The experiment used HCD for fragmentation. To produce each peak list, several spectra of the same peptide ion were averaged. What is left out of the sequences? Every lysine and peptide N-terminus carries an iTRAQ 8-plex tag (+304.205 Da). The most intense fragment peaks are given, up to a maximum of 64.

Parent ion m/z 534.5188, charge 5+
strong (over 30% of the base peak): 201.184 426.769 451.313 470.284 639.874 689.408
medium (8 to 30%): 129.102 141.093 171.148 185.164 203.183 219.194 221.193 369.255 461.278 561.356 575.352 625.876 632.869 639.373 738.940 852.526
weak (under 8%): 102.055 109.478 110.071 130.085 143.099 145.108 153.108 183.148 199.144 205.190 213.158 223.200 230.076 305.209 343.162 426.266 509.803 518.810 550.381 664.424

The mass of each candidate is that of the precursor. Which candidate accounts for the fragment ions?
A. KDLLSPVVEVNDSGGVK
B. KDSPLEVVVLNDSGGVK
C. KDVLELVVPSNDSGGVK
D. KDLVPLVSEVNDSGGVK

B
b and y ions with a match: 6 for A, 12 for B, 6 for C and 6 for D.

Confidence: highly likely, 95%
What each peak is: immonium E 102.055; internal VV-CO 171.148; internal VL-CO 185.164; internal VV 199.144; internal VL 213.158; internal ND 230.076; whole tag 305.209; internal LND 343.162; b1 2+ 369.255; internal VVLN 426.266; b2 2+ 426.769; y1 451.313; b3-H2O 2+ 461.278; b3 2+ 470.284; b4-H2O 2+ 509.803; b4 2+ 518.810; y2 550.381; b5 2+ 575.352; b6 2+ 639.874; y4 664.424; b7 2+ 689.408; b8 2+ 738.940; b2 852.526